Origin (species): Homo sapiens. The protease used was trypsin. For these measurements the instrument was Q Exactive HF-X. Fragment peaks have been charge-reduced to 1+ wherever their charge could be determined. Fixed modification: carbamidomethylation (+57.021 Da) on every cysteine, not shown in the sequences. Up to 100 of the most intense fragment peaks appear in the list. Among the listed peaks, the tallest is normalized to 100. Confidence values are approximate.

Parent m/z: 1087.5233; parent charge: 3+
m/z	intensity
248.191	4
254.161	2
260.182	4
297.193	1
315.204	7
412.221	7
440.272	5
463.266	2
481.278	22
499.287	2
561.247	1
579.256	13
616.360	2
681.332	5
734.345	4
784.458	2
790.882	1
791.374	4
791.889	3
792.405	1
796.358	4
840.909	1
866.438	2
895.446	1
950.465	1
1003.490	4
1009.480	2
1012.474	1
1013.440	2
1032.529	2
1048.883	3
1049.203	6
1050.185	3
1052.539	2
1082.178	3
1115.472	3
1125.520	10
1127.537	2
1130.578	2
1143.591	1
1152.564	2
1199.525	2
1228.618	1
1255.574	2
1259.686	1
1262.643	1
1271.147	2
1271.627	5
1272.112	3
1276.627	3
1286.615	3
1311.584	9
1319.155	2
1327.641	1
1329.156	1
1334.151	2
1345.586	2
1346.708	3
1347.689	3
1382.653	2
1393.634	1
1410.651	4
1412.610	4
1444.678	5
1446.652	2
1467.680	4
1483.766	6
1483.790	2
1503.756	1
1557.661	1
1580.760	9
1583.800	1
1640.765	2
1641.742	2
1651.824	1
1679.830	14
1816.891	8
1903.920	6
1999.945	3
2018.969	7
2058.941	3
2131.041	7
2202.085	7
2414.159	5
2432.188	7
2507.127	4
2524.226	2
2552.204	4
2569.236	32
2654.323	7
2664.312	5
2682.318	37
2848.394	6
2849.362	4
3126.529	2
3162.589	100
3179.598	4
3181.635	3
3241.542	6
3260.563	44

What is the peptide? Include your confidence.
{"RPTPNDDTLDEGVGLVHSNIATEHIPS(ph)PAK": "99%"}

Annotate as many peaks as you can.
- 254.161: b2
- 297.193: y3-H2O
- 315.204: y3
- 481.278: y5-H3PO4
- 561.247: y5-H2O
- 579.256: y5
- 681.332: b6
- 734.345: b14^2
- 790.882: b15^2
- 791.374: y14^2
- 796.358: b7
- 840.909: y15^2
- 1009.480: b19^2
- 1125.520: b10
- 1259.686: y12-H3PO4
- 1311.584: b12
- 1346.708: y13-H3PO4
- 1382.653: a13
- 1393.634: b13-NH3
- 1410.651: b13
- 1444.678: y13
- 1467.680: b14
- 1483.766: y14-H3PO4
- 1503.756: y29-H3PO4^2
- 1580.760: b15
- 1651.824: a16
- 1679.830: b16
- 1816.891: b17
- 1903.920: b18
- 1999.945: b19-H2O
- 2131.041: b20
- 2202.085: b21
- 2414.159: b23-H2O
- 2432.188: b23
- 2552.204: b24-NH3
- 2569.236: b24
- 2654.323: a25
- 2664.312: b25-H2O
- 2682.318: b25
- 2848.394: b27-H3PO4
- 3260.563: precursor

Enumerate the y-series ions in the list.
y3, y5, y13, y14 and y15.

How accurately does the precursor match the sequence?
The mass error is -0.9 ppm, as the calculated m/z is 1087.5243.

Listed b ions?
b2, b6, b7, b10, b12, b13, b14, b15, b16, b17, b18, b19, b20, b21, b23, b24 and b25.